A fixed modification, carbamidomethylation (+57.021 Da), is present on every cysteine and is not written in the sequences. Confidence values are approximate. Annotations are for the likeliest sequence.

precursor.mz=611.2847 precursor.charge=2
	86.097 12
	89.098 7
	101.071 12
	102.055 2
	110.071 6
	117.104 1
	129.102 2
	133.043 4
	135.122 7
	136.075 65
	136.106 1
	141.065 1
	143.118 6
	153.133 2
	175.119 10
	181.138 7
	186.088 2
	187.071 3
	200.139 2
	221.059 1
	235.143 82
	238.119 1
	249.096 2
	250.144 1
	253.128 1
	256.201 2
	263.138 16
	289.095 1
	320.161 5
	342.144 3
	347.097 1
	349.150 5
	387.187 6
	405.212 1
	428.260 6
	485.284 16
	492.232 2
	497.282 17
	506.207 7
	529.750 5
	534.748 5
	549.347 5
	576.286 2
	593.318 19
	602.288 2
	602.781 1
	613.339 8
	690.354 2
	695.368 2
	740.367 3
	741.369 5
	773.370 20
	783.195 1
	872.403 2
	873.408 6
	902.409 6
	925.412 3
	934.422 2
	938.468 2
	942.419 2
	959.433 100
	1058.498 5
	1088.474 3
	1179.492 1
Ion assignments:
175.119 → y1
428.260 → y4
485.284 → y5
613.339 → y6
773.370 → y7
387.187 → y7(2+)
902.409 → y8
959.433 → y9
1058.498 → y10
529.750 → y10(2+)
263.138 → b2
320.161 → b3
942.419 → y9-NH3
235.143 → a2
602.288 → parent-H2O(2+)
602.781 → parent-NH3(2+)
186.088 → internal QG
187.071 → internal GE
289.095 → internal CQ
101.071 → Imm-Q
102.055 → Imm-E
133.043 → Imm-C(cam)
136.075 → Imm-Y
Call: YVGECQGPGVR
How sure: 0.99
PTMs: only the fixed ones; Elemental formula: C51H80N16O17S; Calculated monoisotopic mass: 1220.5608 Da; Precursor mass error: -4.9 ppm; Intensity explained: 70%; Source protein: Rab3 GTPase-activating protein catalytic subunit (RAB3GAP1, Q15042); Residues: 177-187; Species: Homo sapiens; Precursor neutral mass: 1220.555 Da

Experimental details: The sample under study is from Homo sapiens. The sample: strain: HCA2-hTert; material: primary fibroblasts; genotype: ATG7 knockout; treatment: heavy SILAC labeling (13C6 Arg, 13C6 Lys); time: 4 days of labeling; medium: SILAC MEM with 15% dialyzed FBS; setting: confluent quiescent culture. Fragmentation was done with HCD.